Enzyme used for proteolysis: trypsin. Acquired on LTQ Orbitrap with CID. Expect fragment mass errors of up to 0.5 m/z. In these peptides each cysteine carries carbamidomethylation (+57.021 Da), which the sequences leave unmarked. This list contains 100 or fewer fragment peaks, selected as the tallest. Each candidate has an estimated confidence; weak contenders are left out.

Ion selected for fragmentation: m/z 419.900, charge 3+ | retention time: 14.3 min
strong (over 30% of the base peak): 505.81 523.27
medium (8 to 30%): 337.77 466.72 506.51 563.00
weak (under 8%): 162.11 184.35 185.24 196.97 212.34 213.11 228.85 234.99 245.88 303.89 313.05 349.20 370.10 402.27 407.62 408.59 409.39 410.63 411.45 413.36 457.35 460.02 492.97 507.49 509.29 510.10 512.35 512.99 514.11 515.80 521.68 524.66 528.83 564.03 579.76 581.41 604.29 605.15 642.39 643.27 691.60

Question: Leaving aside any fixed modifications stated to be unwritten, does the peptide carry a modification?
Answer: Negative.

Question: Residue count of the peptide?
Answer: Number of residues: 11.

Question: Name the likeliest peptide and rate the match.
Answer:
1. VLIDDKAQAER [0.98]

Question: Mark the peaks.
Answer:
y9²⁺ 523.27
y8²⁺ 466.72
b2 213.11
y10²⁺ 579.76
y7²⁺ 409.39
a2 185.24

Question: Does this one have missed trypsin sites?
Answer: missed=1; after K6.